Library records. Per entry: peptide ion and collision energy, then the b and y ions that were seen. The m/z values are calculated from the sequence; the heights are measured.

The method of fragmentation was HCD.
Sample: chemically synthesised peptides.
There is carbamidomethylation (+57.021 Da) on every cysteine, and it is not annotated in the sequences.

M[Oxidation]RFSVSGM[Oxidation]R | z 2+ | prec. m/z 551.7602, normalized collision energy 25
175.119 <999> [y1]; 928.402 <679> [b8]; 799.377 <621> [y7]; 304.144 <513> [b2]; 637.313 <505> [b5]; 781.366 <337> [b7]; 466.208 <295> [y4]; 724.345 <236> [b6]; 379.176 <216> [y3]; 652.308 <176> [y6]

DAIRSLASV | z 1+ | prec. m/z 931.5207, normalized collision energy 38
816.494 <999> [y8]; 456.257 <538> [b4]; 300.155 <359> [b3]; 187.071 <263> [b2]; 814.442 <217> [b8]; 543.289 <186> [b5]; 727.410 <150> [b7]; 632.373 <134> [y6]; 656.373 <100> [b6]; 205.118 <92> [y2];
276.155 <47> [y3]; 118.086 <17> [y1]; 476.271 <16> [y5]

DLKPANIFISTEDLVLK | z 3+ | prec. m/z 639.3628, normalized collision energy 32
904.499 <999> [y8]; 752.430 <776> [b7]; 639.346 <762> [b6]; 1017.583 <530> [y9]; 899.499 <375> [b8]; 817.467 <255> [y7]; 716.419 <153> [y6]; 147.113 <146> [y1]; 229.118 <134> [b2]; 260.197 <129> [y2];
587.376 <118> [y5]; 472.349 <115> [y4]; 1164.651 <87> [y10]; 376.719 <73> [b7^2]; 359.265 <73> [y3]; 1012.583 <50> [b9]; 320.177 <49> [b6^2]

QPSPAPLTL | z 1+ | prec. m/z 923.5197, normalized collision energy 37
443.286 <999> [y4]; 233.150 <779> [y2]; 226.119 <259> [b2]; 792.425 <227> [b8]; 313.151 <184> [b3]; 611.376 <112> [y6]; 346.234 <100> [y3]; 514.324 <95> [y5]; 698.408 <52> [y7]; 481.241 <50> [b5];
132.102 <43> [y1]; 410.203 <42> [b4]

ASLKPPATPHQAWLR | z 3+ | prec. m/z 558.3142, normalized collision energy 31
637.344 <999> [y11^2]; 588.817 <156> [y10^2]; 673.378 <127> [y5]; 454.248 <124> [y7^2]; 907.490 <103> [y7]; 545.319 <76> [y4]; 175.119 <68> [y1]; 701.391 <57> [y12^2]; 405.722 <54> [y6^2]; 766.446 <51> [b8];
810.437 <44> [y6]; 159.076 <31> [b2]; 1176.627 <30> [y10]; 540.291 <28> [y9^2]; 474.282 <28> [y3]; 500.782 <27> [b10^2]; 665.398 <23> [b7]; 1079.574 <21> [y9]; 564.812 <20> [b11^2]; 504.772 <16> [y8^2];
497.308 <16> [b5]; 600.330 <13> [b12^2]; 400.255 <13> [b4]; 1008.537 <13> [y8]; 288.203 <12> [y2]; 272.160 <8> [b3]; 693.370 <7> [b13^2]; 297.684 <6> [b6^2]; 249.158 <4> [b5^2]; 757.933 <3> [y13^2];
383.727 <3> [b8^2]; 273.163 <3> [y4^2]

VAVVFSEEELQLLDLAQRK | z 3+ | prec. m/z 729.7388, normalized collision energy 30
730.421 <999> [y6]; 909.983 <422> [y15^2]; 836.449 <297> [y14^2]; 270.181 <272> [b3]; 171.113 <249> [b2]; 959.518 <225> [y16^2]; 1009.052 <131> [y17^2]; 956.589 <81> [y8]; 615.394 <78> [y5]; 843.505 <77> [y7];
1044.570 <75> [y18^2]; 1084.647 <71> [y9]; 147.113 <65> [y1]; 792.933 <55> [y13^2]; 728.412 <54> [y12^2]; 369.250 <49> [b4]; 1197.731 <32> [y10]; 431.272 <25> [y3]